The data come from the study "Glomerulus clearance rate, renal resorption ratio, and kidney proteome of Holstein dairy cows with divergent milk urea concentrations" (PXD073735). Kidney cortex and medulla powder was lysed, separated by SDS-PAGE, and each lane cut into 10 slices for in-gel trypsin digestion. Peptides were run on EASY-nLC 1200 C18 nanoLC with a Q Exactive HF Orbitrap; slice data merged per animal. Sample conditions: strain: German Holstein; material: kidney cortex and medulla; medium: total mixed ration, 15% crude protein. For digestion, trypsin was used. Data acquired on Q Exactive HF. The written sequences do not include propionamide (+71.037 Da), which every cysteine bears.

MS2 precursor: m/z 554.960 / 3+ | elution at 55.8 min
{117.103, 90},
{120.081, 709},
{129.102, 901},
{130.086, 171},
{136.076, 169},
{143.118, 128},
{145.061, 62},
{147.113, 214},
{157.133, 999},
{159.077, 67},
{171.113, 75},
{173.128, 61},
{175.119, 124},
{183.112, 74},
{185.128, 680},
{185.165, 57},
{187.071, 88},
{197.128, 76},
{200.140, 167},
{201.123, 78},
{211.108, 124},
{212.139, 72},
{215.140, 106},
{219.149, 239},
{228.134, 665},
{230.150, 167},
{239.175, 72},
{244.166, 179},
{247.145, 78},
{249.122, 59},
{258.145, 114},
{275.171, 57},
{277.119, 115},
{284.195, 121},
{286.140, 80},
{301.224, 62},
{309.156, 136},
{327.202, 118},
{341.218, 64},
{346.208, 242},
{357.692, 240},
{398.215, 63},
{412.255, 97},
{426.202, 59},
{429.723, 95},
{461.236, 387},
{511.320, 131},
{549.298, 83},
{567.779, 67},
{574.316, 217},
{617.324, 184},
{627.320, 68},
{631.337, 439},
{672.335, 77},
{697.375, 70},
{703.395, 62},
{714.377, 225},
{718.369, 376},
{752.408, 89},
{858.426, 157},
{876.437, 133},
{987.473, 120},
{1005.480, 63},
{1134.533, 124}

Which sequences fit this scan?
#1 AIVQVFEGTSGIDAQK: confident, 99%

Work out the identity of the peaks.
{"imm F": 120.08, "y1-H2O": 129.10, "y1-NH3": 130.09, "int GI-CO": 143.12, "int SG": 145.06, "y1": 147.11, "a2": 157.13, "int GT": 159.08, "int GI": 171.11, "b2": 185.13, "int EG": 187.07, "int VQ-CO": 200.14, "int VF-CO": 219.15, "int VQ": 228.13, "int VF": 247.15, "int FE-CO": 249.12, "y2-NH3": 258.15, "y2": 275.17, "int FE": 277.12, "b3": 284.20, "int GID": 286.14, "int VQV": 327.20, "int IVQ": 341.22, "y3": 346.21, "b4": 412.26, "y9-H2O^2+": 429.72, "y4": 461.24, "b5": 511.32, "y11-H2O^2+": 567.78, "y5": 574.32, "y6": 631.34, "y7": 718.37, "y9-H2O": 858.43, "y9": 876.44, "y10-H2O": 987.47, "y10": 1005.48, "y11-H2O": 1134.53}

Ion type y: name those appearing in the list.
y1, y2, y3, y4, y5, y6, y7, y9 and y10.